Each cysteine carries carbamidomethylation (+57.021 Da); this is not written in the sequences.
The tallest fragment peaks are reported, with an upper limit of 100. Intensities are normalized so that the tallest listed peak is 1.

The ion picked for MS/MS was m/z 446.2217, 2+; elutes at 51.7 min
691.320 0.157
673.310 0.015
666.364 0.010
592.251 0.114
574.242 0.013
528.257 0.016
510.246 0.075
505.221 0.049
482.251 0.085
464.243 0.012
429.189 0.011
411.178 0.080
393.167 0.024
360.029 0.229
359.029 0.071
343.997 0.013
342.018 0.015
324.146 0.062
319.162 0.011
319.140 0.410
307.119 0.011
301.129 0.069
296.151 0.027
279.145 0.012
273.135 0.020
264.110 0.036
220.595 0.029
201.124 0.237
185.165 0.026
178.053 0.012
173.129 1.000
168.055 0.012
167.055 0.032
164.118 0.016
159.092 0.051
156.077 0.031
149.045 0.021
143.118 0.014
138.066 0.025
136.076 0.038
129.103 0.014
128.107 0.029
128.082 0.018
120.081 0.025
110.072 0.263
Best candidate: SLVSWHY (prob. 95%)
Molecular formula: C43H58N10O11
Explained intensity: 76%
Backbone bonds with an ion: 4 of 6
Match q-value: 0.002
Protein match: Desmoplakin (DSP, P15924)
Protein positions: 546-552
Organism: Homo sapiens
Cleavage: one end was not made by the enzyme
Residues the ladder does not order: S1-L2, H6-Y7
Peak annotations:
m/z 110.072: Imm-H
m/z 136.076: Imm-Y
m/z 159.092: Imm-W
m/z 173.129: a2
m/z 201.124: b2
m/z 296.151: WH-CO internal
m/z 301.129: y2-H2O
m/z 319.140: y2
m/z 324.146: WH internal
m/z 393.167: SWH-H2O internal
m/z 411.178: SWH internal
m/z 505.221: y3
m/z 510.246: VSWH internal
m/z 574.242: y4-H2O
m/z 592.251: y4
m/z 673.310: y5-H2O
m/z 691.320: y5

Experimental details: Source organism: Homo sapiens. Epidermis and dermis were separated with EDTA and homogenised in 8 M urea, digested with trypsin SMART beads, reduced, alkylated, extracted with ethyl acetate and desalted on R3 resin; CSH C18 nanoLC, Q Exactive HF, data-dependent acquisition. Sample conditions: material: skin epidermis. Protease used: trypsin. Which fragmentation method? HCD.